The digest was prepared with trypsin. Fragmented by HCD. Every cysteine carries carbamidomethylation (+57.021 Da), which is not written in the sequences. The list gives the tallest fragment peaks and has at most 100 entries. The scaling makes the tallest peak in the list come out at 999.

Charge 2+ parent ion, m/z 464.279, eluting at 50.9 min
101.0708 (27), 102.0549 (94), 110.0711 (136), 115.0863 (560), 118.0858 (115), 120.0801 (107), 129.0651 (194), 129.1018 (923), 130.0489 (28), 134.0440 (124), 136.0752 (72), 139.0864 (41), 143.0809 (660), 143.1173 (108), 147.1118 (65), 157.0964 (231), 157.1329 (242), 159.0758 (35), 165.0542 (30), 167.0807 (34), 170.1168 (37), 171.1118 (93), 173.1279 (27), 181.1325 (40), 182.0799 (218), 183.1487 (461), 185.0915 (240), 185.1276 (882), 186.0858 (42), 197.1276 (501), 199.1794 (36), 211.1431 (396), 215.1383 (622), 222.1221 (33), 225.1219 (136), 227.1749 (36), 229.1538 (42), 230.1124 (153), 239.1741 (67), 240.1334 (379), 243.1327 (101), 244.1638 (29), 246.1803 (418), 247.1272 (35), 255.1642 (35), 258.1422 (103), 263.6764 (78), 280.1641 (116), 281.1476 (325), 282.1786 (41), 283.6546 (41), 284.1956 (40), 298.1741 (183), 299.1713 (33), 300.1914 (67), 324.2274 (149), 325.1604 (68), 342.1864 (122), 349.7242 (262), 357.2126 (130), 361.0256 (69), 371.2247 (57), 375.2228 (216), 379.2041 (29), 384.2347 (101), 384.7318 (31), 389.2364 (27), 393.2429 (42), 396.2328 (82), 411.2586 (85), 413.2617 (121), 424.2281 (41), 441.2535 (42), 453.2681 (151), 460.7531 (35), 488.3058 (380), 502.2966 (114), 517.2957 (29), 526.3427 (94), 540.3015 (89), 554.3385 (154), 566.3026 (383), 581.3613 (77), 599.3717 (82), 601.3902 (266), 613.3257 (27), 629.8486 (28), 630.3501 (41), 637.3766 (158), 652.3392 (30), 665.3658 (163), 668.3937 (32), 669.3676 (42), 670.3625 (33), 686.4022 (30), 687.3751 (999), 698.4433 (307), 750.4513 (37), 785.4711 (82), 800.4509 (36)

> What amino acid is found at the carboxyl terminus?
Valine [V].

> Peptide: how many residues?
Residue count: 9.

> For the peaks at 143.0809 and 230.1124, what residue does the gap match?
The two peaks differ by 87.0315; this matches serine (S), residue mass 87.0320.

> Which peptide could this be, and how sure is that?
AASPIIEKV
Assignment confidence: almost certain, 99%
Could also be: none

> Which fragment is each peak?
Imm-E 102.0549; a2 115.0863; y1 118.0858; b2 143.0809; y2-NH3 229.1538; b3 230.1124; y2 246.1803; int SPI-H2O 280.1641; int SPI 298.1741; int PII 324.2274; y6^2 349.7242; y3-H2O 357.2126; int IEK 371.2247; y3 375.2228; y7-H2O^2 384.2347; y7-NH3^2 384.7318; y7^2 393.2429; int SPII 411.2586; int PIIE 453.2681; y4 488.3058; int PIIEK 581.3613; y5 601.3902; y6 698.4433; y7 785.4711

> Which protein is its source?
Large ribosomal subunit protein uL22 (rplV, P42060), residues 42 to 50.

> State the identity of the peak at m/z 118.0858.
m/z 118.0858, ion y1, the last residue (V), charge 1+.

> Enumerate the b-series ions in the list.
b2 and b3.